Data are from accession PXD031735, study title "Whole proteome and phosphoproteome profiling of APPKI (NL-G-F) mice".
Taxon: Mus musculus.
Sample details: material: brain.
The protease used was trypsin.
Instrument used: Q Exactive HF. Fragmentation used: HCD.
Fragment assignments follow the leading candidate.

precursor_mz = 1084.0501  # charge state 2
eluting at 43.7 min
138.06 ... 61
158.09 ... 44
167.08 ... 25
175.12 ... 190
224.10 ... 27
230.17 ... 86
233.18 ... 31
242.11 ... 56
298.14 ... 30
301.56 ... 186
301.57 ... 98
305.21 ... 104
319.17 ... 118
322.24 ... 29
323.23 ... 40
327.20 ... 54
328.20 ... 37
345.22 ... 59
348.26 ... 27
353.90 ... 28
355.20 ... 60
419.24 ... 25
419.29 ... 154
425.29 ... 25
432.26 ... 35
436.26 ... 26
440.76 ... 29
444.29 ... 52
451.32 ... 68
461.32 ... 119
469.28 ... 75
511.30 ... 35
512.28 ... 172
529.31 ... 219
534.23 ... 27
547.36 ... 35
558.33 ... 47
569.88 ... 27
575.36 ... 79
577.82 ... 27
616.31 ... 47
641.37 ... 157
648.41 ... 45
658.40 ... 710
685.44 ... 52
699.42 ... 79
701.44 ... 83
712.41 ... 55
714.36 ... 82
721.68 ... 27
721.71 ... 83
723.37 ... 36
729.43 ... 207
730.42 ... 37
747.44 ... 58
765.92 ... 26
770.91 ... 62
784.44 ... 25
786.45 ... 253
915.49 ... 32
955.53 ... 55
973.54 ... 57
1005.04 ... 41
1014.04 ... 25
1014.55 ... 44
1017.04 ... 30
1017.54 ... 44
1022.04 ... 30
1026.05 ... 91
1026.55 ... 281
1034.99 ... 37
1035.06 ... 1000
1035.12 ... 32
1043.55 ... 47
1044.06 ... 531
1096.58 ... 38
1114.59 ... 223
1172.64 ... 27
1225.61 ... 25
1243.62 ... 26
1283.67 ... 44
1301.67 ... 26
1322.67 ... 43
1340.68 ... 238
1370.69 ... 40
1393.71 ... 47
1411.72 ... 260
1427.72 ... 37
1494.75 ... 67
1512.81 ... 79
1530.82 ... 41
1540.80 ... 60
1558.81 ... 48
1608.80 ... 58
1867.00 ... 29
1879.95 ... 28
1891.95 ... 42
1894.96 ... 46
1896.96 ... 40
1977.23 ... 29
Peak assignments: 175.12: y1, 345.22: y3, 432.26: y4, 529.31: y5, 699.42: y7, 786.45: y8, 915.49: y9, 1043.55: y10, 1114.59: y11, 1243.62: y12, 1340.68: y13, 1411.72: y14, 461.32: b1, 575.36: b2, 158.09: y1-NH3, 328.20: y3-NH3, 511.30: y5-H2O, 512.28: y5-NH3, 1096.58: y11-H2O, 1225.61: y12-H2O, 1322.67: y13-H2O, 1393.71: y14-H2O, 1494.75: y15-H3PO4, 1608.80: y16-H3PO4, 558.33: b2-NH3, 658.40: b3-H3PO4, 729.43: b4-H3PO4, 955.53: b6-H3PO4, 577.82: b8-H3PO4++, 1283.67: b9-H3PO4, 1370.69: b10-H3PO4, 1427.72: b11-H3PO4, 714.36: b11-H3PO4++, 1540.80: b12-H3PO4, 770.91: b12-H3PO4++, 547.36: a2, 1035.06: prec-H3PO4++, 224.10: int PSG-H2O, 242.11: int PSG, 298.14: int APE, 355.20: int SGLP, 305.21: whole tag
Putative peptide: (tmtpro)-RNT(ph)APEAQESGLPSGLR
Reliability: very high
Not ruled out: none found
PTMs: a TMTpro tag on the N-terminus and phosphorylation on T3 | Elemental formula: C81[13C]7H149N26[15N]2O33P | Bond coverage: 14 of 16 | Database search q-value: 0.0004 | Source protein: Ankyrin repeat domain 34A (Ankrd34a, B2RW11) | Protein positions: 313-329 | Protein's organism: Mus musculus